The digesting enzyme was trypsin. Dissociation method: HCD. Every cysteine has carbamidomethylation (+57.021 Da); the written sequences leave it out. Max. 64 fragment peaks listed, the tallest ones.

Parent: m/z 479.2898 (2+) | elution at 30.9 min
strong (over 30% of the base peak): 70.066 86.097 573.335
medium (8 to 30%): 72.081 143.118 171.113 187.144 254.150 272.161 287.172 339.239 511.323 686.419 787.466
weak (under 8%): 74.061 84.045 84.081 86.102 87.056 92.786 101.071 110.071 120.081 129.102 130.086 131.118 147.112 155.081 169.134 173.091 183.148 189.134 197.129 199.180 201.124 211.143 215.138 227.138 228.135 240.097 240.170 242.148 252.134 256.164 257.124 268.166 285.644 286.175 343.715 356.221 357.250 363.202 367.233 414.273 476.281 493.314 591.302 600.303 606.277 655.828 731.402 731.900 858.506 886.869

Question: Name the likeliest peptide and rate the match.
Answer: VATLPLSSR[+14.0157]
Est. probability: 99%

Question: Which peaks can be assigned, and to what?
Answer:
y1+: 189.134
y3+: 363.202
y4+: 476.281
y5+: 573.335
y5++: 287.172
y6+: 686.419
y6++: 343.715
y7+: 787.466
y8+: 858.506
b2+: 171.113
b3+: 272.161
b3-H2O+: 254.150
b4-H2O+: 367.233
a2+: 143.118
internal AT-H2O: 155.081
internal AT: 173.091
internal LP-CO: 183.148
internal TL-CO: 187.144
internal TL-H2O: 197.129
internal LS: 201.124
internal LP: 211.143
internal TL: 215.138
internal ATL-H2O: 268.166
internal ATL: 286.175
imm P: 70.066
imm V: 72.081
imm T: 74.061
imm L/I: 86.097